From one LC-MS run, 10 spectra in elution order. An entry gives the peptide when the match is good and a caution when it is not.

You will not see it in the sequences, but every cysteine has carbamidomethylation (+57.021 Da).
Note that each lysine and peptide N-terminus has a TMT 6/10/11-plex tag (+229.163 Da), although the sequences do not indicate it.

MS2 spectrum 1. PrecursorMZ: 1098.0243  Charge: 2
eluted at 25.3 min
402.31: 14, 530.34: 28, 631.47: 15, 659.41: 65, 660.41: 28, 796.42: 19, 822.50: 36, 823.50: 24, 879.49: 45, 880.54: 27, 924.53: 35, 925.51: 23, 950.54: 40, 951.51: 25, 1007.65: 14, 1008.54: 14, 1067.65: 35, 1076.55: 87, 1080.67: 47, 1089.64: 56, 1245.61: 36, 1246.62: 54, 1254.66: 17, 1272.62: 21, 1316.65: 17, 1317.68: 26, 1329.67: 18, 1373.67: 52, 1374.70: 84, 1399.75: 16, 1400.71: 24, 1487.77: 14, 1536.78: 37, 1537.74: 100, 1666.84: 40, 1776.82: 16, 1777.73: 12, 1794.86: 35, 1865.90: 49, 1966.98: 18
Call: no reliable match

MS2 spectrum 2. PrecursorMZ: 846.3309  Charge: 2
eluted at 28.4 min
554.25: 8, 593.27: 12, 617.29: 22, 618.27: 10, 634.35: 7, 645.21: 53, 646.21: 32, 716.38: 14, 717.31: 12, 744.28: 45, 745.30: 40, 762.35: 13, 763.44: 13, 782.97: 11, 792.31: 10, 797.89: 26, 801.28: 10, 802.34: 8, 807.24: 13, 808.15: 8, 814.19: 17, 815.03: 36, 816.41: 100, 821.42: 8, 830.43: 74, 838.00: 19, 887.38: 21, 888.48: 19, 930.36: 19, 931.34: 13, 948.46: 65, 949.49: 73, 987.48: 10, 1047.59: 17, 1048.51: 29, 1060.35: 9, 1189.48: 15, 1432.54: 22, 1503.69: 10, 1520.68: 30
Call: unidentified

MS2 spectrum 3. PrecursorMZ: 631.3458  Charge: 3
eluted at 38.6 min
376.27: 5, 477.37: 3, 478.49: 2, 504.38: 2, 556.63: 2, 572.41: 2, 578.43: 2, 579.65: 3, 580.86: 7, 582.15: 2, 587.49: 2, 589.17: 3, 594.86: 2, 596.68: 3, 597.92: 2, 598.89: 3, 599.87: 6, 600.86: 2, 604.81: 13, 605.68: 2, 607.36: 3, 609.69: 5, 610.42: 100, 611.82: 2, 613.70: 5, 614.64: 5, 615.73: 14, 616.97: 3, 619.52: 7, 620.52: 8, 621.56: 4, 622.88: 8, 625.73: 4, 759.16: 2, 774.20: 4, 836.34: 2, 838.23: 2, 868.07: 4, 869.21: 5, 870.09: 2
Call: no confident match

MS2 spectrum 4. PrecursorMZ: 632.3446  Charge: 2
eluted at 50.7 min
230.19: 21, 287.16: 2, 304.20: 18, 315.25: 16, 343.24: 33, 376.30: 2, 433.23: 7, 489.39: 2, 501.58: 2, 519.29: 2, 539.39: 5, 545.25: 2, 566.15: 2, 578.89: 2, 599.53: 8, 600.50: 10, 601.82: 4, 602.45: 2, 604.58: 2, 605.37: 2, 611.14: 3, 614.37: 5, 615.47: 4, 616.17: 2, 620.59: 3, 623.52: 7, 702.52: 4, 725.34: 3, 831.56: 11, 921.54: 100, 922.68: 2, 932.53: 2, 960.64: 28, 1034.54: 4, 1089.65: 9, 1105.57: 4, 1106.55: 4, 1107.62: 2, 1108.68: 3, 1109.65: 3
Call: IPVYEEER - high, 85%; or anything else - very low, 15%
Identified fragments: 287.16: y(2)-NH3, 304.20: y(2), 315.25: a(1), 343.24: b(1), 433.23: y(3), 539.39: b(3), 545.25: y(4)-NH3, 623.52: parent-H2O^2+, 702.52: b(4), 725.34: y(5), 831.56: b(5), 921.54: y(7), 922.68: y(7) isotope, 932.53: a(6), 960.64: b(6), 1089.65: b(7)

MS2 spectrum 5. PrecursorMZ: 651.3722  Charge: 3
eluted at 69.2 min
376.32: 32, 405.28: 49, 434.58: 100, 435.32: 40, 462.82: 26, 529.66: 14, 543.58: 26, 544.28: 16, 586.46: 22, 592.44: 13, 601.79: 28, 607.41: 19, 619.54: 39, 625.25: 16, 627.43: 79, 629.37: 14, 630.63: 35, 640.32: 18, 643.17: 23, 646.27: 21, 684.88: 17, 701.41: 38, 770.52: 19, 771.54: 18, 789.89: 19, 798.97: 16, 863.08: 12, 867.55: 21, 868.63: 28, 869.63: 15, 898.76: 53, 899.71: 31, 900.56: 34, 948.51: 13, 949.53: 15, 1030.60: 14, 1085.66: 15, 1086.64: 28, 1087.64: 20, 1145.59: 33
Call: DYLQAQHPPSPIK - low, 60%; or anything else - low, 40%
Identified fragments: 376.32: y(1), 434.58: y(6)^2+, 543.58: b(7)^2+, 586.46: y(3), 640.32: b(9)^2+, 770.52: y(5), 867.55: y(6), 948.51: b(6), 1085.66: b(7)

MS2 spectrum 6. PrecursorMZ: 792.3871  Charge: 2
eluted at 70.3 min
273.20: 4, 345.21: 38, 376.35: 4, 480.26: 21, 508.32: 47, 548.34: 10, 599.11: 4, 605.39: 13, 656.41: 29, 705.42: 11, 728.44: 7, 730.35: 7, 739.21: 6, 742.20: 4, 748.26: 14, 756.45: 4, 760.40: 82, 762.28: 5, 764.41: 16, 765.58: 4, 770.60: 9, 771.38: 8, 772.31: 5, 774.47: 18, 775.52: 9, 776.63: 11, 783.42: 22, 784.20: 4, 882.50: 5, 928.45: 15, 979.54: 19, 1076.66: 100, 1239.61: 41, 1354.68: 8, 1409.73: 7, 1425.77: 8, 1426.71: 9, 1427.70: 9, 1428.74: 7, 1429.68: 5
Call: DYPPPEGFGGYR - high, 95%
Identified fragments: 345.21: b(1), 480.26: a(2), 508.32: b(2), 605.39: b(3), 656.41: y(6), 783.42: parent-H2O^2+, 882.50: y(8), 928.45: b(6), 979.54: y(9), 1076.66: y(10), 1239.61: y(11), 1409.73: b(11)

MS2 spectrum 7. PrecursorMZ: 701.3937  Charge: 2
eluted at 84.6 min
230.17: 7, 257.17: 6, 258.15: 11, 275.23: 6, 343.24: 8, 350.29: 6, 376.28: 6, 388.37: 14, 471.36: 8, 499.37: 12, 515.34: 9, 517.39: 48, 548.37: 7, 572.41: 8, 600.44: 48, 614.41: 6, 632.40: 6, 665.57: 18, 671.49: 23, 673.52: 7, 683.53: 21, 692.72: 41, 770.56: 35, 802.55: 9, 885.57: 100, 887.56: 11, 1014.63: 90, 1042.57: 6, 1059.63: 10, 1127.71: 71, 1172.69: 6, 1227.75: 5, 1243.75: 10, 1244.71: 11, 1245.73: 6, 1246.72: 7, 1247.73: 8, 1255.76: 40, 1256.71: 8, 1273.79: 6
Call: unknown

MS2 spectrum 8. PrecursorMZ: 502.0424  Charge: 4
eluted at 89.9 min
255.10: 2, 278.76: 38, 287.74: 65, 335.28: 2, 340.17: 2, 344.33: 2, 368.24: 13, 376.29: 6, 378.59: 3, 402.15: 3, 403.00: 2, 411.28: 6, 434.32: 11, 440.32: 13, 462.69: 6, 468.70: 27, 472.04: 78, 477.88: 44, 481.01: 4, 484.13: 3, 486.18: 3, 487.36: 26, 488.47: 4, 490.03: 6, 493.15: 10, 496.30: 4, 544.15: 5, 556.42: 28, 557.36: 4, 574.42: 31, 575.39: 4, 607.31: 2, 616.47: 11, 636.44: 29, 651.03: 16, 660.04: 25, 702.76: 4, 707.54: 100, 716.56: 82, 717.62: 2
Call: ELGHDLHSISIPTK - moderate, 80%; or anything else - very low, 20%
Identified fragments: 287.74: y(3)^2+, 376.29: y(1), 440.32: b(10)^3+, 493.15: y(11)^3+, 556.42: y(8)^2+ or y(3)-H2O, 574.42: y(3), 575.39: y(3) isotope, 616.47: b(9)^2+, 651.03: b(10)-H2O^2+, 660.04: b(10)^2+, 707.54: b(11)-H2O^2+, 716.56: b(11)^2+

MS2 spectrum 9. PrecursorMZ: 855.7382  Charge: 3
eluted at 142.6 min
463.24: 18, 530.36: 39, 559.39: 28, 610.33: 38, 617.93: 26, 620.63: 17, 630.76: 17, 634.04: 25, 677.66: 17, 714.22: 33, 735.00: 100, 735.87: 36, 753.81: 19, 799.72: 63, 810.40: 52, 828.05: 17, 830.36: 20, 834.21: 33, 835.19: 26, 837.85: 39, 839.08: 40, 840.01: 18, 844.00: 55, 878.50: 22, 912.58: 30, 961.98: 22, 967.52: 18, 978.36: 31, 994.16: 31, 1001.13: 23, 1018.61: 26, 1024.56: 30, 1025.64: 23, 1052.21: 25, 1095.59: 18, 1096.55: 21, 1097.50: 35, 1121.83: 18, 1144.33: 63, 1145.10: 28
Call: no peptide assigned

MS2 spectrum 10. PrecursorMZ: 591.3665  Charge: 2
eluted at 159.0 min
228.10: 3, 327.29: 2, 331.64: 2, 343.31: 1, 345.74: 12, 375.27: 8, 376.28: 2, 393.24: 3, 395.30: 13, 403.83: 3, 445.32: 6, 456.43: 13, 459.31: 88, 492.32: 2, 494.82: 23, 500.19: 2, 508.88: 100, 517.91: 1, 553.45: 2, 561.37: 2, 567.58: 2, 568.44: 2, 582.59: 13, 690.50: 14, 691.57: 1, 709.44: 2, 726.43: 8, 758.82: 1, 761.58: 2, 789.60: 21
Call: none found

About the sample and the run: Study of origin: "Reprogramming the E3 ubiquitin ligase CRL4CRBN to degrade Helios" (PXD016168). Sample organism: Homo sapiens. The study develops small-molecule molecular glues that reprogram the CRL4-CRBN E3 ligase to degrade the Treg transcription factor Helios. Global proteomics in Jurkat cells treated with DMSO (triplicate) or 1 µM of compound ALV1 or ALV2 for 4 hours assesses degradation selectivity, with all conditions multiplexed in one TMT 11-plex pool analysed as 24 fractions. Experimental condition: run type: fraction series; strain: Jurkat; material: cells; health: T-cell acute lymphoblastic leukemia cell line; time: 4 hours; tmt channels: vehicle (DMSO) x3, ALV1 1 µM, ALV2 1 µM; fraction: 15. Peptides were produced with trypsin as the protease. Acquired on Orbitrap Fusion Lumos with CID. Fragment masses are of low resolution, good to about 0.5 m/z.